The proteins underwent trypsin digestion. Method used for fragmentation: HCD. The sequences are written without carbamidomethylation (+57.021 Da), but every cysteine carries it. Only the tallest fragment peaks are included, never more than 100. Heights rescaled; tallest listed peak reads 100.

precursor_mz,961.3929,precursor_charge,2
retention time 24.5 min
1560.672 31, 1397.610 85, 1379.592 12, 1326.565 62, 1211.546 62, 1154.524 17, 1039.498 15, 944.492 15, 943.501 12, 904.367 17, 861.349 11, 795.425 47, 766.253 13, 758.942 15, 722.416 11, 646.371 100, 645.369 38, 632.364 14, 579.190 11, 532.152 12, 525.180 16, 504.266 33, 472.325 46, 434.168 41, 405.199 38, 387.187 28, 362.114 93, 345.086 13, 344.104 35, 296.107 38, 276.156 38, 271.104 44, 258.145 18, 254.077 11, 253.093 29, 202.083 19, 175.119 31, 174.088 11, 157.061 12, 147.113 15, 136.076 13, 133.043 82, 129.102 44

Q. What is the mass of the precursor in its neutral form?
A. 1920.771 Da, found by subtracting 1.00728 from the m/z and multiplying the difference by 2.

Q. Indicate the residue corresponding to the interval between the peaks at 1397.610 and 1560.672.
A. Peak-to-peak difference 163.062; matches tyrosine (Y), residue mass 163.063.

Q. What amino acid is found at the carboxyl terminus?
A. K, that is, lysine.

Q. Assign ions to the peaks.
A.
362.114 b3
1397.610 y12
133.043 immonium C(cam)
1211.546 y10
1326.565 y11
795.425 y6
129.102 y1-H2O
405.199 y3
276.156 y2
344.104 b3-H2O
504.266 y4
1560.672 y13
387.187 y3-H2O
202.083 b2
258.145 y2-H2O
1154.524 y9
904.367 y15^2
525.180 b4
1039.498 y8
147.113 y1
632.364 y5
136.076 immonium Y
345.086 b3-NH3
1379.592 y12-H2O
579.190 b5-NH3
174.088 a2

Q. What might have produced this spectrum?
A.
1) NSCYADGDEDYKVEEK, probability 0.99

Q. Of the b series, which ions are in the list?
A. b2, b3 and b4.

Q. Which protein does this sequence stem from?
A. A-kinase anchor protein 11 (AKAP11, Q9UKA4, Homo sapiens), residues 1288 to 1303.

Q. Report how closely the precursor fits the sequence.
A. m/z calculated: 961.3915. Resulting error: +1.5 ppm.